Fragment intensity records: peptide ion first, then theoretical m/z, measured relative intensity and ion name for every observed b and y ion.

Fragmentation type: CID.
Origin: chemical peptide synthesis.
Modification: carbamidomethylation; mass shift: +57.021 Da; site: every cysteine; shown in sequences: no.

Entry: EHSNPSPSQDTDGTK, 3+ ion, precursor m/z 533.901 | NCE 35
283.122 / 0.03 b5++
305.182 / 0.03 y3+
318.645 / 0.02 y6++
326.638 / 0.45 b6++
375.164 / 0.01 b7++
382.675 / 0.02 y7++
418.680 / 0.04 b8++
468.184 / 0.10 b4+
474.717 / 1.00 y9++
482.710 / 0.05 b9++
518.233 / 0.01 y10++
521.257 / 0.02 y5+
566.759 / 0.03 y11++
636.284 / 0.06 y6+
652.269 / 0.42 b6+
727.295 / 0.04 b14++
764.342 / 0.05 y7+
851.374 / 0.03 y8+
948.427 / 0.43 y9+

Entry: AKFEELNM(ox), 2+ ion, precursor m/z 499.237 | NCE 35
166.053 / 0.21 y1+
200.139 / 0.22 b2+
280.096 / 0.81 y2+
303.150 / 0.02 b5++
347.208 / 0.07 b3+
393.180 / 0.49 y3+
416.714 / 0.02 b7++
463.718 / 0.07 y7++
476.250 / 0.67 b4+
522.223 / 0.37 y4+
605.293 / 0.55 b5+
651.265 / 0.06 y5+
718.377 / 1.00 b6+
798.334 / 0.50 y6+
832.420 / 0.45 b7+

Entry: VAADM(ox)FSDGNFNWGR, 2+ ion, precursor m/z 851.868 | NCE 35
357.177 / 0.06 b4+
418.220 / 0.39 y3+
504.212 / 0.08 b5+
532.263 / 0.62 y4+
600.265 / 0.01 y10++
651.281 / 0.19 b6+
673.783 / 0.09 y11++
679.331 / 0.44 y5+
731.296 / 0.14 y12++
738.313 / 0.08 b7+
766.815 / 0.38 y13++
793.374 / 0.26 y6+
802.333 / 0.18 y14++
910.361 / 0.04 b9+
965.422 / 0.57 y8+
1024.404 / 0.15 b10+
1052.454 / 1.00 y9+
1171.472 / 0.24 b11+
1199.523 / 0.58 y10+
1285.515 / 0.19 b12+
1346.558 / 0.21 y11+
1461.585 / 0.10 y12+
1471.595 / 0.22 b13+
1528.616 / 0.05 b14+
1532.622 / 0.05 y13+

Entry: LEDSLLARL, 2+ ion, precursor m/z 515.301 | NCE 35
243.134 / 0.37 b2+
288.203 / 0.18 y2+
358.161 / 0.11 b3+
359.240 / 0.38 y3+
445.193 / 0.14 b4+
449.753 / 1.00 b8++
458.759 / 0.12 y8++
472.324 / 0.66 y4+
558.277 / 0.25 b5+
585.408 / 0.13 y5+
671.361 / 0.19 b6+
672.440 / 0.20 y6+
742.398 / 0.07 b7+
787.467 / 0.80 y7+
898.499 / 0.10 b8+
916.510 / 0.06 y8+

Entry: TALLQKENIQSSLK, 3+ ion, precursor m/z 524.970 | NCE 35
173.092 / 0.07 b2+
286.176 / 0.07 b3+
392.732 / 0.01 b7++
399.260 / 0.04 b4+
434.261 / 0.03 y4+
449.753 / 0.01 b8++
506.295 / 0.04 b9++
562.320 / 0.07 y5+
570.325 / 0.02 b10++
587.825 / 0.12 y10++
644.367 / 0.25 y11++
675.404 / 0.01 y6+
700.909 / 1.00 y12++
736.428 / 0.03 y13++
789.446 / 0.01 y7+

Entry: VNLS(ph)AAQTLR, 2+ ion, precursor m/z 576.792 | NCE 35
175.119 / 0.14 y1+
214.119 / 0.63 b2+
288.203 / 0.29 y2+
294.677 / 0.03 y5++
327.203 / 0.30 b3+
330.195 / 0.04 y6++
389.251 / 1.00 y3+
413.695 / 0.07 y7++
470.237 / 0.65 y8++
494.201 / 0.08 b4+
517.309 / 0.91 y4+
565.238 / 0.27 b5+
588.346 / 1.00 y5+
636.275 / 0.17 b6+
659.383 / 0.50 y6+
764.334 / 0.21 b7+
826.382 / 0.83 y7+
865.382 / 0.06 b8+
939.466 / 0.66 y8+
978.466 / 0.12 b9+
1053.509 / 0.03 y9+

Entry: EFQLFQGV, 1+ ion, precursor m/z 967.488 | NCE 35
277.118 / 0.01 b2+
303.166 / 0.02 y3+
405.177 / 0.16 b3+
450.235 / 0.16 y4+
518.261 / 0.27 b4+
563.319 / 0.11 y5+
665.329 / 0.92 b5+
691.377 / 0.15 y6+
793.388 / 1.00 b6+
838.446 / 0.01 y7+
850.409 / 0.48 b7+

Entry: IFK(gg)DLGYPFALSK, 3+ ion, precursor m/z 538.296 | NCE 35
234.145 / 0.03 y2+
261.160 / 0.08 b2+
331.697 / 1.00 y6++
347.229 / 0.02 y3+
366.208 / 0.03 b5++
394.719 / 0.04 b6++
413.229 / 0.11 y7++
418.266 / 0.07 y4+
441.740 / 0.02 y8++
476.250 / 0.75 b7++
498.282 / 0.04 y9++
503.298 / 0.05 b3+
524.777 / 0.05 b8++
555.795 / 0.03 y10++
565.334 / 0.08 y5+
598.311 / 0.02 b9++
618.325 / 0.04 b4+
633.830 / 0.02 b10++
662.387 / 0.97 y6+
676.864 / 0.30 y11++
690.372 / 0.03 b11++
731.409 / 0.04 b5+
733.888 / 0.07 b12++
750.398 / 0.12 y12++
788.430 / 0.09 b6+
825.451 / 0.03 y7+
882.472 / 0.03 y8+
951.493 / 0.26 b7+

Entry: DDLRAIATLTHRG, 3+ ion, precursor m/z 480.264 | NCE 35
185.103 / 0.12 y3++
231.061 / 0.05 b2+
232.140 / 0.05 y2+
235.627 / 0.22 y4++
286.145 / 0.02 b5++
292.169 / 0.20 y5++
342.693 / 0.27 y6++
344.145 / 0.12 b3+
369.199 / 0.56 y3+
378.212 / 0.29 y7++
428.730 / 0.34 b8++
434.754 / 0.12 y8++
470.247 / 1.00 y4+
500.246 / 0.05 b4+
535.796 / 0.15 b10++
548.323 / 0.02 y10++
571.283 / 0.17 b5+
583.331 / 0.41 y5+
604.325 / 0.12 b11++
662.378 / 0.46 y12++
684.379 / 0.41 y6+
755.416 / 0.44 y7+
856.452 / 0.32 b8+
969.536 / 0.07 b9+

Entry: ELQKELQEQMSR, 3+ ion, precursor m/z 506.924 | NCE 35
175.119 / 0.06 y1+
197.099 / 0.02 y3++
243.134 / 0.04 b2+
250.147 / 0.01 b4++
261.129 / 0.08 y4++
262.151 / 0.32 y2+
314.669 / 0.13 b5++
325.650 / 0.16 y5++
371.193 / 0.59 b3+
389.679 / 0.37 y6++
393.191 / 0.62 y3+
435.240 / 0.53 b7++
446.221 / 0.21 y7++
499.287 / 0.33 b4+
499.761 / 0.20 b8++
521.250 / 0.54 y4+
563.791 / 0.38 b9++
574.790 / 0.07 y9++
628.330 / 0.73 b5+
629.311 / 0.46 b10++
638.819 / 0.05 y10++
650.293 / 1.00 y5+
672.827 / 0.04 b11++
695.361 / 0.05 y11++
741.414 / 0.44 b6+
778.351 / 0.41 y6+
869.473 / 0.18 b7+
998.515 / 0.05 b8+